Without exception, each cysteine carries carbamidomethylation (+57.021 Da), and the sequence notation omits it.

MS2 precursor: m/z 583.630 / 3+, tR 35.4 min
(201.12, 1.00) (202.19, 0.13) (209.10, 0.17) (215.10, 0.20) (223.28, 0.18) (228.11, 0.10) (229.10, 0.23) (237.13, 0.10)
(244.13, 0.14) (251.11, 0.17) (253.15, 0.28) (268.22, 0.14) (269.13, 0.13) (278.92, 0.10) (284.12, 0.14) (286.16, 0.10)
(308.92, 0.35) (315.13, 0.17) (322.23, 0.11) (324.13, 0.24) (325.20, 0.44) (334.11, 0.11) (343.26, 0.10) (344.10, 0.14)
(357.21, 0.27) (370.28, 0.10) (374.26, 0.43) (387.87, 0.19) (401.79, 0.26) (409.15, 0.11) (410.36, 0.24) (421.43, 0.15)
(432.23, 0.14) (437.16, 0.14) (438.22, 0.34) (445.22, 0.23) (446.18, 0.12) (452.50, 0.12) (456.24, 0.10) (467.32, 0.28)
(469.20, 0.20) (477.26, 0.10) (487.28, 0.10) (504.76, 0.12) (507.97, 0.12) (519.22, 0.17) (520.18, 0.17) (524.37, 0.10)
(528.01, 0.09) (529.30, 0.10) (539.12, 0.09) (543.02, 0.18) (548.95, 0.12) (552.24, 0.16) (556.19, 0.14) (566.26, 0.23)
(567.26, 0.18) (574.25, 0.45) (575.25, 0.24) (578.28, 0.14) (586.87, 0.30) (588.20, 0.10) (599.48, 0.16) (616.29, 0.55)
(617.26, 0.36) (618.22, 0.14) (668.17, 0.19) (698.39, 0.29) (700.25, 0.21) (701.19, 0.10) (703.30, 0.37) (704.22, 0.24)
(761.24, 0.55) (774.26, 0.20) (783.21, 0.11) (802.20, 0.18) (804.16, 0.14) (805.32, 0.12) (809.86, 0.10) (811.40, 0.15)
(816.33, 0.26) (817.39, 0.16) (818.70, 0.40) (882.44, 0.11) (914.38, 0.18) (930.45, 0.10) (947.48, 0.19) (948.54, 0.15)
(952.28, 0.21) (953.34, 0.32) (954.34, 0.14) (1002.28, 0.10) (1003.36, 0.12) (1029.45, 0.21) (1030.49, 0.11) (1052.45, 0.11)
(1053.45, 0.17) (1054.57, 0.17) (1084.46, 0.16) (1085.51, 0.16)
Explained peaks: {"201.12": "a2", "229.10": "b2", "286.16": "y2-NH3", "344.10": "b3", "357.21": "y3-NH3", "374.26": "y3", "401.79": "b7 2+", "445.22": "y4", "467.32": "b8 2+", "543.02": "y9 2+", "552.24": "b5", "574.25": "y5", "588.20": "b10 2+", "599.48": "y10 2+", "703.30": "y6", "761.24": "y13 2+", "816.33": "y7", "947.48": "y8", "1084.46": "y9"}
Possible peptides:
#1 DLDAHLHMLEEAAKR - almost certain, 99%
Mods: none
Elemental formula: C74H121N23O24S
Theoretical neutral mass: 1747.8676 Da
Share of listed intensity explained: 28%
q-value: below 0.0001
Protein match: Threonine--tRNA ligase 2 (thrZ, P18256)
Species: Bacillus subtilis
Neutral mass: 1747.868 Da
Stretches of unproven order: D1-L2, A4-H5, A13-R15

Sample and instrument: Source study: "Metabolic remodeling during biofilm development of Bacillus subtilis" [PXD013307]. The sample was prepared from Bacillus subtilis subsp. subtilis NCIB 3610 = ATCC 6051 = DSM 10. Sample details: strain: NCIB 3610; material: pellicle biofilm cells; time: 28 h. The peptides result from digestion with trypsin. Fragment ions were generated by HCD. Fragment masses are of low resolution, good to about 0.5 m/z.